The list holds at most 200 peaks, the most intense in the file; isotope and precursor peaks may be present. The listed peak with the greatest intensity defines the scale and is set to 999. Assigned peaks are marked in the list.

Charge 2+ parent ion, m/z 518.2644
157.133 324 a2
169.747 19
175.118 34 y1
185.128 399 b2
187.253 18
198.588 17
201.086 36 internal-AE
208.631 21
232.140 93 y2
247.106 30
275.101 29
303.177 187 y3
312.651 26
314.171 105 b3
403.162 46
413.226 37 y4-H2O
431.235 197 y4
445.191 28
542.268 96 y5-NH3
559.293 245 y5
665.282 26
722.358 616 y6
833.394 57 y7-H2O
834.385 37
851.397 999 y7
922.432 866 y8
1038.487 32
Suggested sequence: IAEYQQAGR (confidence 0.99)
PTMs: none
Precursor mass error: -0.3 ppm
Cleavages seen: 8 of 8
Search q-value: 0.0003
Protein match: Bifunctional ligase/repressor BirA (birA, P06709)
Position in protein: 108-116
Protein's organism: Escherichia coli

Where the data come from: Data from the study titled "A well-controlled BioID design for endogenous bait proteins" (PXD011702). This one is from Homo sapiens. The sample was digested using trypsin. The mass spectrometer was Q Exactive. Fragment peaks have been charge-reduced to 1+ wherever their charge could be determined.